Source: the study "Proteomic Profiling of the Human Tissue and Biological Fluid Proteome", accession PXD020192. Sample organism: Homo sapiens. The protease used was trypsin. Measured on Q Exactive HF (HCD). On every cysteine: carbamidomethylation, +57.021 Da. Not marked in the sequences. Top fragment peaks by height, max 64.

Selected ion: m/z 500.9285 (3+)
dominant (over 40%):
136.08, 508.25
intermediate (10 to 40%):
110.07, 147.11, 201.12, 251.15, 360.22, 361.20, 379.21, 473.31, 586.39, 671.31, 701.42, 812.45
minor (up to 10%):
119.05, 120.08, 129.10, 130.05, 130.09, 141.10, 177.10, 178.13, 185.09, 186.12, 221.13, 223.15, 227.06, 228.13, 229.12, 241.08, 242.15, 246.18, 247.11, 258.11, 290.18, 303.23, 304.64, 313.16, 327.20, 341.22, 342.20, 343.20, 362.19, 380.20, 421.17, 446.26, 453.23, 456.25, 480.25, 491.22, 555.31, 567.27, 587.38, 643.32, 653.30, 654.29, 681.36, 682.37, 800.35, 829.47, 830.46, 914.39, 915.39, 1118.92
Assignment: HLQEYQ[Deamidated]DLLNVK
Match probability: 0.99
Not ruled out: nothing close
Mods: deamidation on Q6
Calculated mass: 1499.7620 Da
Precursor mass error: +1.1 ppm
Explained intensity: 83%
Bond coverage: 10 of 11
Order not shown by the fragments: H1-L2
Peak annotations:
* 110.07 = immonium H
* 129.10 = y1-H2O
* 130.09 = y1-NH3
* 136.08 = immonium Y
* 147.11 = y1
* 201.12 = int. DL-CO
* 223.15 = a2
* 228.13 = int. LN
* 229.12 = int. DL
* 242.15 = int. LQ
* 246.18 = y2
* 251.15 = b2
* 258.11 = int. QE
* 327.20 = int. LNV
* 341.22 = int. LLN
* 342.20 = int. DLL
* 343.20 = y3-NH3
* 360.22 = y3
* 361.20 = b3-H2O
* 379.21 = b3
* 421.17 = int. QEY
* 473.31 = y4
* 480.25 = a4
* 491.22 = b4-NH3
* 508.25 = b4
* 586.39 = y5
* 643.32 = a5
* 653.30 = b5-H2O
* 654.29 = b5-NH3
* 671.31 = b5
* 701.42 = y6
* 800.35 = b6
* 812.45 = y7-H2O
* 830.46 = y7
* 915.39 = b7